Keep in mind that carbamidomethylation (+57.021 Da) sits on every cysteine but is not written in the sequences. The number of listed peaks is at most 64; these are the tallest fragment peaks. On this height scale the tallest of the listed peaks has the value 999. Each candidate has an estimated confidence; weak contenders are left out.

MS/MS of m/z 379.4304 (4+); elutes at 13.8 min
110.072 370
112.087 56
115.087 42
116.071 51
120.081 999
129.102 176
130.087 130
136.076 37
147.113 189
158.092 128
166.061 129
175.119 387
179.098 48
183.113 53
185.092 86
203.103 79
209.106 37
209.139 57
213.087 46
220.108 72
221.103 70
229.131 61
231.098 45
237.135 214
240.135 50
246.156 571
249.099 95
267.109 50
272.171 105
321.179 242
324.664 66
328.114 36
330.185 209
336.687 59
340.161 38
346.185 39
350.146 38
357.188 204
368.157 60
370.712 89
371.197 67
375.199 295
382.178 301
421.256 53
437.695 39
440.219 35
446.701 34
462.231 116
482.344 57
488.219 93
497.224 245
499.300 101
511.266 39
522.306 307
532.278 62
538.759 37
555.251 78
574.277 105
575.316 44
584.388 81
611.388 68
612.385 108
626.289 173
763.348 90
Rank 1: TEHAARPDDFEAR, 99%
PTMs: none
Molecular formula: C63H95N21O23
Precursor error: +1.0 ppm
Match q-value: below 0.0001
From protein: Long-chain-fatty-acid--CoA ligase (MXAN_2959, Q1D855)
Taxon: Myxococcus xanthus
Neutral mass: 1513.692 Da
Peak annotations:
imm H	110.072
imm R-NH3	112.087
imm F	120.081
y1-NH3	158.092
y1	175.119
y3-H2O^2+	179.098
a2	203.103
b2-H2O	213.087
y2-NH3	229.131
b2	231.098
y2	246.156
int. EH-H2O	249.099
int. EH	267.109
b6-H2O^2+	324.664
int. PDD	328.114
a3	340.161
b3-H2O	350.146
y3-H2O	357.188
b3	368.157
y3	375.199
b9-H2O^2+	488.219
b9^2+	497.224
y9^2+	538.759
y10^2+	574.277

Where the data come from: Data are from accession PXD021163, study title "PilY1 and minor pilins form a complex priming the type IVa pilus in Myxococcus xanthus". The material is from Myxococcus xanthus DK 1622. Sample conditions: strain: DK1622 derivative. Proteolytic enzyme: trypsin. MS/MS acquired on Q Exactive.